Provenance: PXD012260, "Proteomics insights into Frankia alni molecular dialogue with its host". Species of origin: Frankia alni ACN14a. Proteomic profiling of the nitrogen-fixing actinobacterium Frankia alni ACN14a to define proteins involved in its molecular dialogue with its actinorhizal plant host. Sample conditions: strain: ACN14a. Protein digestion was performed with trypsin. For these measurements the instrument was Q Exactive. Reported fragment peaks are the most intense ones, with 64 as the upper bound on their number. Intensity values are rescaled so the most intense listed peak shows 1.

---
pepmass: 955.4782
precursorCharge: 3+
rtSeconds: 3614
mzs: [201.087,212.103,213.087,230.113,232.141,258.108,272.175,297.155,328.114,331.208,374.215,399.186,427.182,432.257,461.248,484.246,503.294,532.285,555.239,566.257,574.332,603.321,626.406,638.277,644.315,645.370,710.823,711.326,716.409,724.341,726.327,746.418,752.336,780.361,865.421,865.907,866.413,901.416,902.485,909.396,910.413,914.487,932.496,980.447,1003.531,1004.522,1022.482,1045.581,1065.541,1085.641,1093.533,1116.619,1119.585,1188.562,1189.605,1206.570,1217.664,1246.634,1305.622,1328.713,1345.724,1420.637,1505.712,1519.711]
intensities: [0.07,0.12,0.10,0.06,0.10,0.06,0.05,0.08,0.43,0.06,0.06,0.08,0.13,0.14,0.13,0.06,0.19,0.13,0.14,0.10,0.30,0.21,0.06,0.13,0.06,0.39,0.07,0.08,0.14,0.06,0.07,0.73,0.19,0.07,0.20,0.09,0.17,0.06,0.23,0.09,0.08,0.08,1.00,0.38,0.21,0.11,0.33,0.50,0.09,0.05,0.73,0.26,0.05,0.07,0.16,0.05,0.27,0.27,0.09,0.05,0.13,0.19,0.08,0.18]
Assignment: AEIDHWIDLPDDVQTALWTAAATVGR (prob. 99%)
Modified residues: none | Chemical formula: C128H194N34O41 | Error: -0.5 ppm | Backbone bonds with an ion: 20 of 25 | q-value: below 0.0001 | Protein: Histidine triad (HIT) protein (FRAAL5105, Q0RFJ8) | Organism: Frankia alni | Measured neutral mass: 2863.413 Da
Fragment ions:
b2: 201.087
int QT-18: 212.103
int PD: 213.087
int QT: 230.113
y2: 232.141
int PDD: 328.114
y3: 331.208
int PDDV: 427.182
y4: 432.257
y5: 503.294
int PDDVQ: 555.239
b5: 566.257
y6: 574.332
y7: 645.370
b12(2+): 710.823
b12(2+)+i: 711.326
a6: 724.341
y8: 746.418
b6: 752.336
b7: 865.421
b15-18(2+): 865.907
b15-18(2+)+i: 866.413
b16-18(2+): 901.416
y9-18: 914.487
y9: 932.496
b8: 980.447
y10: 1045.581
a9: 1065.541
b9: 1093.533
y11: 1116.619
y12: 1217.664
b11: 1305.622
y13: 1345.724
b12: 1420.637
b13: 1519.711